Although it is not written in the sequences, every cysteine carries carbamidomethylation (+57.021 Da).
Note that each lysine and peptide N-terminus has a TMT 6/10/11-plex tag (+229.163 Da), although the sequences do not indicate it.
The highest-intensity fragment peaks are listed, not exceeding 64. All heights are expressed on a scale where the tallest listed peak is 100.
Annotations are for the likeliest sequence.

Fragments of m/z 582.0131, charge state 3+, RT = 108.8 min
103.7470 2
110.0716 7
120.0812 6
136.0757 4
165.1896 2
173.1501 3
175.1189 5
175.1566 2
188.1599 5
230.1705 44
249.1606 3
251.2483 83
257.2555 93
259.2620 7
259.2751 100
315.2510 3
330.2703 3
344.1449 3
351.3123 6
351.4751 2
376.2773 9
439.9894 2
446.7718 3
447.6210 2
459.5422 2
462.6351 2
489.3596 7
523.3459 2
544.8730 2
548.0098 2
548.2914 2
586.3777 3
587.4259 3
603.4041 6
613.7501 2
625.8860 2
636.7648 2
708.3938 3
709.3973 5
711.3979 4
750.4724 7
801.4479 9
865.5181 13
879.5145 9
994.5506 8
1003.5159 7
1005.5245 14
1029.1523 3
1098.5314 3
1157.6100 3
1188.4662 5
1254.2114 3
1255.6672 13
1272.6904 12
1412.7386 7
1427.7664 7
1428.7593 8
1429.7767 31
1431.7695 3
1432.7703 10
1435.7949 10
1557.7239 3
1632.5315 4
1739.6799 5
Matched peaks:
489.3596	y(2) +KL
603.4041	y(3) +N
750.4724	y(4) +F
879.5145	y(5) +E
1157.6100	y(7) +YD
587.4259	b(1) +K
865.5181	b(3) +YD
994.5506	b(4) +E
1255.6672	b(6) +FN
586.3777	y(3)-NH3
120.0812	imm(F)
136.0757	imm(Y)
230.1705	cleaved tag
Putative peptide: KYDEFNKL
How sure: high
Modifications: only the fixed ones; Calculated mass: 1743.0176 Da; Matched intensity: 20%; Source protein: Na(+)/H(+) exchange regulatory cofactor NHE-RF1 (MGAL_10B090183, A0A8B6EU84); Position in protein: 524-531; Stretches of unproven order: Y2-D3, K7-L8

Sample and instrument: Organism of origin: Mytilus galloprovincialis. Mediterranean mussels were exposed for 7 and 28 days to seawater (control), an acetone solvent control, or 10 µg/L of the flame retardant TDCPP, and their gill proteomes were compared. Gill protein pools from the six treatments were labelled with TMT 6-plex, with one pool per treatment in each of three multiplexed experiments. Each experiment was split into eight high-pH reversed-phase fractions. Recorded for this sample: run type: fraction series; material: gills; mixed conditions: control, solvent control (acetone) and TDCPP 10 µg/L at 7 and 28 days; extract: high pH reversed-phase peptide fraction; fraction: fraction 5. The peptides result from digestion with trypsin. For these measurements the instrument was LTQ Orbitrap Elite.